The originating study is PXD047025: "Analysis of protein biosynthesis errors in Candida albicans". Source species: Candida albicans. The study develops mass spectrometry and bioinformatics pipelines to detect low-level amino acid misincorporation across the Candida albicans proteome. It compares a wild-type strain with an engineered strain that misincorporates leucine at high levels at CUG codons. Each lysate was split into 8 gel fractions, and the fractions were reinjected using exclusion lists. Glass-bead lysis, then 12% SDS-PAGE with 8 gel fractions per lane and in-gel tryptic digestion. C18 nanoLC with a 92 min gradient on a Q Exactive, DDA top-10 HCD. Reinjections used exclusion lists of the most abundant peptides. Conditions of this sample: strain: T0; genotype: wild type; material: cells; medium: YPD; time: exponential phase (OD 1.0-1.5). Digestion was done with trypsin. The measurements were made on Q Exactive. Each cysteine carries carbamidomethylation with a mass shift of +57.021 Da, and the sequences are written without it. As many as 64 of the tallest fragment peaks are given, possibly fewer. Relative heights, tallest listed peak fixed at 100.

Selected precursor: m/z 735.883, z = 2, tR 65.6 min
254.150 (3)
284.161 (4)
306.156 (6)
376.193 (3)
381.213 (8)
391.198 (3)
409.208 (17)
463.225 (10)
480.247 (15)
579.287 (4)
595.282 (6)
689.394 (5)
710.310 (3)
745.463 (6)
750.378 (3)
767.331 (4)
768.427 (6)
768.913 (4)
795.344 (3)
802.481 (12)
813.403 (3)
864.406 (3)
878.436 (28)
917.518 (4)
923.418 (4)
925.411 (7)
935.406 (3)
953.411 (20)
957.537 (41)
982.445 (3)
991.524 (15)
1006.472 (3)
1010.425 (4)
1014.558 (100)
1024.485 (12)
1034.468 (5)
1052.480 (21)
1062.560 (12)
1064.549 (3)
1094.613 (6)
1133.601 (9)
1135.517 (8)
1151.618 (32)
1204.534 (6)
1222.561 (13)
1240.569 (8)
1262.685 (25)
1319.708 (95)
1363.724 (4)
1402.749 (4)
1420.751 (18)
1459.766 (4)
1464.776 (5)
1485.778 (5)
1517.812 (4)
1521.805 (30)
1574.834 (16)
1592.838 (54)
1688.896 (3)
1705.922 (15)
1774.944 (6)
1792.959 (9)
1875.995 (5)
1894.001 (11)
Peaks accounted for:
750.378,y6
878.436,y8 +GA
991.524,y9 +I
1262.685,y12 +TVA
409.208,b4
480.247,b5 +A
1062.560,b11
391.198,b4-H2O
463.225,b5-NH3
381.213,a4
Best hit: (pyro)-QPTVAIGAQNVFDK
Probability correct: 0.90
Close rivals: none
Modifications: cyclisation to pyroglutamate on the N-terminus; Molecular formula: C66H103N17O21; Monoisotopic mass: 1469.7514 Da; Bond coverage: 6 of 13; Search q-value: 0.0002; Taxon: Candida albicans; Order not shown by the fragments: Q1-P2, T3-V4, G7-A8, Q9-V11, F12-K14